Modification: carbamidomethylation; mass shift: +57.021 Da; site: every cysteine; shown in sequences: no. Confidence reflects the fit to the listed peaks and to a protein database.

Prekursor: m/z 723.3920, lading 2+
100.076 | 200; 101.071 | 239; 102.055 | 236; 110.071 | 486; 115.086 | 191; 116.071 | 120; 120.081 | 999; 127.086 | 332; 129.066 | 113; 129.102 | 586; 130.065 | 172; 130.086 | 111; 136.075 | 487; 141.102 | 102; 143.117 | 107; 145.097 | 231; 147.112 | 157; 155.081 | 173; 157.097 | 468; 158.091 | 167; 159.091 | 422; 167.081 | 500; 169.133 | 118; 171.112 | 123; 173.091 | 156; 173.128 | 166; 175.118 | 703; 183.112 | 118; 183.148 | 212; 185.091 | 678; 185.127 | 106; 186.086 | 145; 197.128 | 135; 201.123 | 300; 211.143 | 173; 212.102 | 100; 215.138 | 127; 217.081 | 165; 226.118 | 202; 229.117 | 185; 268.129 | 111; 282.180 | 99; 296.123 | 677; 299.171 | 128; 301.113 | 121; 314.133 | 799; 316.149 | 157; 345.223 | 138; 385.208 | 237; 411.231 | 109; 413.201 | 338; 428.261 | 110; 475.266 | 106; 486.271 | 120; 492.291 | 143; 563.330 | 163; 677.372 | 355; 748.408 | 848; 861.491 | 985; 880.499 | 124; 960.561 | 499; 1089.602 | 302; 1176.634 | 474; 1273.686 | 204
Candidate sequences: {"ATPSEVLANAFGLR": "99%"}
Elemental formula: C64H104N18O20; Calculated mass: 1444.7674 Da; Precursor error: +1.4 ppm; Explained intensity: 50%; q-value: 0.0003; Measured neutral mass: 1444.769 Da; Order not fixed by the main ion series: A1-T2, G12-L13
Peak identities: y1 175.118, y3 345.223, y4 492.291, y5 563.330, y6 677.372, y7 748.408, y8 861.491, y9 960.561, y10 1089.602, y11 1176.634, y12 1273.686, b2 173.091, y1-17 158.091, y4-17 475.266, b2-18 155.081, a2 145.097, int. PSE-18 296.123, int. LAN 299.171, int. PSE 314.133, int. SEV 316.149, int. PSEV 413.201, imm E 102.055, imm F 120.081

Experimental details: Digestion was done with trypsin. Precursors were fragmented using HCD.